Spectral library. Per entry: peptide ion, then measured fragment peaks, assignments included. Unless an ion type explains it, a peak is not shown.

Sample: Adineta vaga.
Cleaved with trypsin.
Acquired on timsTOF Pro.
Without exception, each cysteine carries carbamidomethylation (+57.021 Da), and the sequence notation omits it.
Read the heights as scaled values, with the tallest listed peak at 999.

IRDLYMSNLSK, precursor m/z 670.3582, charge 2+
216.14 55 y2-H2O
234.14 158 y2
315.16 71 internal-SNL
347.23 146 y3
357.23 41 a3
368.19 113 b3-NH3
385.22 88 b3
392.18 47 internal-DLY
431.71 36 b7-NH3^2+
440.23 35 b7^2+
461.27 90 y4
481.28 82 b4-NH3
488.24 115 b8-H2O^2+
497.25 150 b8^2+
498.31 125 b4
530.29 41 y5-H2O
548.31 100 y5
553.79 94 b9^2+
588.30 58 b10-H2O^2+
588.80 109 b10-NH3^2+
597.31 85 b10^2+
605.30 58 y10-NH3^2+
633.38 161 a5
661.33 37 y6-H2O
661.36 746 b5
661.85 684 precursor-NH3^2+
679.34 101 y6
764.41 190 a6
792.41 387 b6
861.42 181 b7-H2O
862.41 36 b7-NH3
879.44 357 b7
955.48 56 y8
975.47 53 b8-H2O
993.48 999 b8
1070.52 49 y9
1078.57 307 a9
1106.57 349 b9
1165.60 117 a10
1193.61 124 b10
Estimated confidence: 0.99

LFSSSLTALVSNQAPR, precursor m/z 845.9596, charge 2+
233.16 66 a2
272.17 126 y2
343.21 117 y3
348.19 58 b3
417.21 77 b4-H2O
435.22 61 b4
494.26 41 a5
504.25 168 b5-H2O
522.26 129 b5
585.31 240 y5
607.35 51 a6
617.33 144 b6-H2O
635.34 105 b6
672.34 999 y6
706.88 44 y14-H2O^2+
708.40 46 a7
715.88 64 y14^2+
718.38 146 b7-H2O
736.39 78 b7
753.39 37 y7-H2O
771.41 974 y7
779.43 57 a8
789.41 310 y15^2+
807.42 161 b8
836.96 110 precursor-H2O^2+
837.46 148 precursor-NH3^2+
884.49 637 y8
892.52 52 a9
902.50 80 b9-H2O
920.51 89 b9
955.53 729 y9
1019.58 122 b10
1056.58 683 y10
1169.66 194 y11
1256.70 91 y12
1430.77 39 y14
1431.76 64 y14 13C
Estimated confidence: 0.99

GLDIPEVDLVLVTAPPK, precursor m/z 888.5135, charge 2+
227.10 54 internal-PE
244.17 92 y2
286.14 999 b3
326.17 109 internal-DIP
341.22 667 y3
371.23 286 a4
399.22 145 b4
412.25 67 y4
441.20 259 internal-PEVD
441.27 102 internal-DLVL
496.28 115 b5
513.30 117 y5
554.29 303 internal-PEVDL
612.38 178 y6
625.31 59 b6
653.35 315 internal-PEVDLV
689.41 867 y13^2+
689.90 991 y13^2+ 13C
724.39 52 b7
725.46 318 y7
824.53 192 y8
879.51 49 precursor-H2O^2+
934.49 38 b9-H2O
937.60 194 y9
1052.64 275 y10
1151.70 141 y11
1377.80 556 y13
Estimated confidence: 0.99

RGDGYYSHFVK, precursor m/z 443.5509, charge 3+
311.15 51 b3-H2O
329.16 100 b3
370.15 116 internal-YSH-H2O
372.17 218 internal-SHF
384.20 73 internal-HFV
386.18 905 b4
388.16 118 internal-YSH
393.25 115 y3
400.17 50 b7^2+
437.55 52 precursor-H2O^3+
459.70 164 b8-H2O^2+
468.71 219 b8^2+
471.23 95 internal-SHFV
521.25 723 a5
530.31 182 y4
533.22 52 b9-H2O^2+
535.23 52 internal-YSHF
542.24 49 b9^2+
549.24 999 b5
617.34 378 y5
684.31 394 a6
712.30 273 b6
763.38 85 y6-NH3
771.34 263 a7
780.40 143 y6
781.33 137 b7-H2O
799.34 636 b7
936.40 81 b8
Estimated confidence: 0.99